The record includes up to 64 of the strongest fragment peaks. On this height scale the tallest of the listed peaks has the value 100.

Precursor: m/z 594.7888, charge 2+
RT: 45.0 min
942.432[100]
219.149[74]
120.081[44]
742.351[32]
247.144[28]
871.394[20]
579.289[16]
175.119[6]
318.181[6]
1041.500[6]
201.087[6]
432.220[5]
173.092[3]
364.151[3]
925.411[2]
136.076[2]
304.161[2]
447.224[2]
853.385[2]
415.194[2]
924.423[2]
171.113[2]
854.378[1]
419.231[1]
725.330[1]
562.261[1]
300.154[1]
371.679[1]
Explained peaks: 120.08 immonium F; 136.08 immonium Y; 171.11 internal-VA; 173.09 internal-AE-28; 175.12 y1; 201.09 internal-AE; 219.15 a2; 247.14 b2; 300.15 internal-VAE; 304.16 y2; 318.18 b3; 364.15 internal-AEY; 371.68 y5(2+); 415.19 y3-17; 419.23 a4; 432.22 y3; 447.22 b4; 562.26 y4-17; 579.29 y4; 725.33 y5-17; 742.35 y5; 853.39 y6-18; 871.39 y6; 924.42 y7-18; 925.41 y7-17; 942.43 y7; 1041.50 y8
Best candidate: FVAEYFQER
Match confidence: confident
Theoretical neutral mass: 1187.5611 Da
Precursor mass error: +1.6 ppm
Share of listed intensity explained: 100%
Bond coverage: 8 of 8
From protein: Probable tubulin polyglutamylase TTLL2 (TTLL2, Q9BWV7)
Location: 191-199
Organism: Homo sapiens
Measured neutral mass: 1187.563 Da

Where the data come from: Sample source (organism): Homo sapiens. Enzyme: trypsin. Fragmentation type: HCD.